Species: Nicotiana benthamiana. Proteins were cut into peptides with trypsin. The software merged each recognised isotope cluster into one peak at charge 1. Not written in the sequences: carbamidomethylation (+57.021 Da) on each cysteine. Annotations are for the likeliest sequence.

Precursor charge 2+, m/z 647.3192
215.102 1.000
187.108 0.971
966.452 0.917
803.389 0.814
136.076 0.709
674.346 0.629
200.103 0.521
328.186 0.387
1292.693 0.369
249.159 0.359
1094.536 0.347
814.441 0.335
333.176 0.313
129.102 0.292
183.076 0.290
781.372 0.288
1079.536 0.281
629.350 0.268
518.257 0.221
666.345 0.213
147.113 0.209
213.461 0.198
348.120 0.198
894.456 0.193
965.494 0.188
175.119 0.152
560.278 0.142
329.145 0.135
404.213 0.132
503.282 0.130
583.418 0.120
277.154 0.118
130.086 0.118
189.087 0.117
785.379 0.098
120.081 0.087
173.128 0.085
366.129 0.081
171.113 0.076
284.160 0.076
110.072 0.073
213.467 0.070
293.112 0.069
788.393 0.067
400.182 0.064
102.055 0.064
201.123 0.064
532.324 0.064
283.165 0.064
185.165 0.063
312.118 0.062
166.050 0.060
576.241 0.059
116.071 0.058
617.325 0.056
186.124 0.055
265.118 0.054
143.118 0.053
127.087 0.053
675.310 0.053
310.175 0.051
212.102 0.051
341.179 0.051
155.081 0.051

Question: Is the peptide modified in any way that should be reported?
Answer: Negative.

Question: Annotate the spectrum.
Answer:
m/z 147.113: y1 +K
m/z 333.176: y3 +AD
m/z 503.282: y5 +GI
m/z 666.345: y6 +Y
m/z 781.372: y7 +D
m/z 894.456: y8 +I
m/z 965.494: y9 +A
m/z 1094.536: y10 +E
m/z 200.103: b2 +AQ
m/z 329.145: b3 +E
m/z 400.182: b4 +A
m/z 129.102: y1-H2O
m/z 130.086: y1-NH3
m/z 183.076: b2-NH3
m/z 312.118: b3-NH3
m/z 102.055: E immonium
m/z 136.076: Y immonium

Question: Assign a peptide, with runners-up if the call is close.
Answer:
* AQEAIDYGIADK	99%

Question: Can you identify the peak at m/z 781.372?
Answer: m/z 781.372 is labelled y7, which refers to the last 7 residues (DYGIADK), charge 1+.

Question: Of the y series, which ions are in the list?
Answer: y1, y3, y5, y6, y7, y8, y9 and y10.

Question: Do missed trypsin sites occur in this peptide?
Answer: Zero missed sites.